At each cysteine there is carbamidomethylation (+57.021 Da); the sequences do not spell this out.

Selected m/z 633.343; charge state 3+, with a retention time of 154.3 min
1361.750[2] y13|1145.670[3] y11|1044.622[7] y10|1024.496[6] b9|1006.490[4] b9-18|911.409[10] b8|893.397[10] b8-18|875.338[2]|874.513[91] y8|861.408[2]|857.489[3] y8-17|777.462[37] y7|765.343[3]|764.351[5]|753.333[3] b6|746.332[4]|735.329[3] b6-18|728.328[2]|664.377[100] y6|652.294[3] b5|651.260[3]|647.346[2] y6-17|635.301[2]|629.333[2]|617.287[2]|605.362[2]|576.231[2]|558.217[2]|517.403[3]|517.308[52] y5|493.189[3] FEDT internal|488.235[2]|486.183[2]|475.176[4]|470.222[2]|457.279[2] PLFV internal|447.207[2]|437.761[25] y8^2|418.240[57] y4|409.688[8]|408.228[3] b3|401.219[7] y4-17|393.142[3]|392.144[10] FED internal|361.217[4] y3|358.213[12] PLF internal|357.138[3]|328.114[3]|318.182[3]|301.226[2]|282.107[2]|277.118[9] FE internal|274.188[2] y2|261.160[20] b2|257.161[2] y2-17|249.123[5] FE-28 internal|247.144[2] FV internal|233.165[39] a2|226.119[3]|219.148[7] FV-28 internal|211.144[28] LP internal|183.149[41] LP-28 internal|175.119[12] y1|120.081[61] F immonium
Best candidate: FIFEDTTGLPLFVGSVR
How sure: 99%
Not ruled out: n/a
Modified residues: none
Precursor neutral mass: 1897.007 Da
Residues whose order the peaks leave open: F1-I2

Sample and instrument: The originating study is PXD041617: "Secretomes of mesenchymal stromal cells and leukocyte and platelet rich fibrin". The sample was prepared from Homo sapiens. Sample conditions: material: L-PRF conditioned medium; extract: conditioned medium, 3 kDa ultrafiltration. Protease for the digest: trypsin. MS/MS on LTQ Orbitrap Elite, fragmentation by HCD.